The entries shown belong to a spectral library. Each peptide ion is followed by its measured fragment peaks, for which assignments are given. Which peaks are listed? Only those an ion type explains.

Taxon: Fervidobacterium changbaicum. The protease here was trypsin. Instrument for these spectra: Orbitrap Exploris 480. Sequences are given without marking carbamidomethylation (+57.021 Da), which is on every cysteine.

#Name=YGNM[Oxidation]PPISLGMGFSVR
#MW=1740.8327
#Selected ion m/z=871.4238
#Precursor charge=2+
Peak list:
    MZ=120.08, height=163, annotation=F immonium
    MZ=136.08, height=247, annotation=Y immonium
    MZ=175.12, height=258, annotation=y1
    MZ=183.15, height=106, annotation=PI-CO internal
    MZ=211.14, height=86, annotation=PI internal
    MZ=221.09, height=79, annotation=b2
    MZ=308.20, height=64, annotation=PPI internal
    MZ=319.11, height=83, annotation=GNM[Oxidation] internal
    MZ=335.13, height=656, annotation=b3
    MZ=395.23, height=75, annotation=PPIS internal
    MZ=418.17, height=84, annotation=b4-CH4SO
    MZ=482.17, height=263, annotation=b4
    MZ=630.84, height=672, annotation=y12(2+)
    MZ=753.38, height=206, annotation=y7
    MZ=839.43, height=211, annotation=precursor-CH4SO(2+)
    MZ=866.46, height=94, annotation=y8
    MZ=953.48, height=331, annotation=y9
    MZ=1163.63, height=358, annotation=y11
    MZ=1260.68, height=999, annotation=y12
//
Match confidence: firm

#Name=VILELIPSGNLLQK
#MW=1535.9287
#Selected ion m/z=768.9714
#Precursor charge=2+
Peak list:
    MZ=129.10, height=109, annotation=y1-H2O
    MZ=147.11, height=63, annotation=y1
    MZ=185.16, height=298, annotation=a2
    MZ=199.18, height=60, annotation=IL-CO internal
    MZ=213.16, height=340, annotation=b2
    MZ=215.14, height=59, annotation=LE-CO internal
    MZ=227.18, height=60, annotation=IL internal
    MZ=228.13, height=49, annotation=NL internal
    MZ=243.13, height=314, annotation=LE internal
    MZ=275.17, height=54, annotation=y2
    MZ=326.24, height=167, annotation=b3
    MZ=356.22, height=290, annotation=ILE internal
    MZ=427.29, height=62, annotation=a4
    MZ=437.28, height=54, annotation=b4-H2O
    MZ=455.29, height=373, annotation=b4
    MZ=469.30, height=118, annotation=ILEL internal
    MZ=540.37, height=73, annotation=a5
    MZ=568.37, height=120, annotation=b5
    MZ=839.45, height=91, annotation=y8-NH3
    MZ=856.49, height=999, annotation=y8
    MZ=969.58, height=210, annotation=y9
    MZ=1082.65, height=94, annotation=y10
    MZ=1211.70, height=48, annotation=y11
    MZ=1324.77, height=55, annotation=y12
//
Match confidence: firm

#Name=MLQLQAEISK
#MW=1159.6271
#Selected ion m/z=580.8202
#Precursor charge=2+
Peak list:
    MZ=129.10, height=145, annotation=y1-H2O
    MZ=130.09, height=59, annotation=y1-NH3
    MZ=147.11, height=111, annotation=y1
    MZ=200.10, height=33, annotation=QA internal
    MZ=214.16, height=92, annotation=LQ-CO internal
    MZ=216.13, height=52, annotation=y2-H2O
    MZ=217.14, height=999, annotation=a2
    MZ=234.14, height=245, annotation=y2
    MZ=242.15, height=212, annotation=LQ internal
    MZ=245.13, height=189, annotation=b2
    MZ=313.19, height=29, annotation=LQA internal
    MZ=314.17, height=25, annotation=AEI internal
    MZ=329.14, height=68, annotation=QAE internal
    MZ=347.23, height=143, annotation=y3
    MZ=370.21, height=32, annotation=QLQ internal
    MZ=373.19, height=171, annotation=b3
    MZ=442.23, height=89, annotation=LQAE internal
    MZ=449.75, height=171, annotation=y8-H2O(2+)
    MZ=476.27, height=158, annotation=y4
    MZ=547.31, height=190, annotation=y5
    MZ=657.36, height=53, annotation=y6-H2O
    MZ=658.34, height=118, annotation=y6-NH3
    MZ=675.37, height=199, annotation=y6
    MZ=788.45, height=429, annotation=y7
    MZ=898.50, height=70, annotation=y8-H2O
    MZ=899.49, height=217, annotation=y8-NH3
    MZ=916.51, height=285, annotation=y8
    MZ=1029.59, height=76, annotation=y9
//
Match confidence: firm

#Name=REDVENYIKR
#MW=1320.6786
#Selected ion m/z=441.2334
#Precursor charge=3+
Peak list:
    MZ=136.08, height=999, annotation=Y immonium
    MZ=175.12, height=427, annotation=y1
    MZ=303.21, height=420, annotation=y2
    MZ=401.18, height=740, annotation=b3
    MZ=416.29, height=584, annotation=y3
    MZ=500.25, height=434, annotation=b4
    MZ=693.40, height=285, annotation=y5
    MZ=743.33, height=340, annotation=b6
//
Match confidence: firm